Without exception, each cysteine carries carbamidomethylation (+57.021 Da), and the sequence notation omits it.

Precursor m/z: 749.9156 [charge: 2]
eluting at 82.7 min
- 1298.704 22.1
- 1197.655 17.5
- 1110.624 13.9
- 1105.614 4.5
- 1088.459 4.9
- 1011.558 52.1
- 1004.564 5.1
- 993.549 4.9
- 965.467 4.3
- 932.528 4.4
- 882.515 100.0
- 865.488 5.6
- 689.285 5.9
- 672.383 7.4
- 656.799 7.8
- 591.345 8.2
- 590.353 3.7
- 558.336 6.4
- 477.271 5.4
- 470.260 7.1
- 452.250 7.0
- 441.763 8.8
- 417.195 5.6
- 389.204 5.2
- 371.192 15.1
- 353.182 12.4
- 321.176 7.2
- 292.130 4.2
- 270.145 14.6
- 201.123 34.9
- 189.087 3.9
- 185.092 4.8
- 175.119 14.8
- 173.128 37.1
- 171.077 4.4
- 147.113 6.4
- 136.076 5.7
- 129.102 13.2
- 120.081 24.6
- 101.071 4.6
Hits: {"TVTSVEPLNGNLVR": "99%"}
Elemental formula: C64H111N19O22
Error: +1.0 ppm
Share of listed intensity explained: 70%
Cleavages seen: 8 of 13
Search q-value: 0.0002
From protein: Lymphocyte antigen 6D (Ly6d, P35459)
Species: Mus musculus
Precursor neutral mass: 1497.817 Da
Order not shown by the fragments: T1-V2, P7-L8, G10-V13
Fragment matches:
175.119,y1
558.336,y5
672.383,y6
882.515,y8
441.763,y8^2
1011.558,y9
1110.624,y10
1197.655,y11
1298.704,y12
201.123,b2
389.204,b4
865.488,y8-17
993.549,y9-18
371.192,b4-18
470.260,b5-18
173.128,a2
171.077,int TS-18
189.087,int TS
417.195,int TSVE

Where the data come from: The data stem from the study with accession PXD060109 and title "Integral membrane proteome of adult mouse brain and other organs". Origin (species): Mus musculus. The sample: genotype: wild type; material: intestine; extract: integral membrane fraction (carbonate-extracted); time: adult. Proteins were proteolysed with trypsin.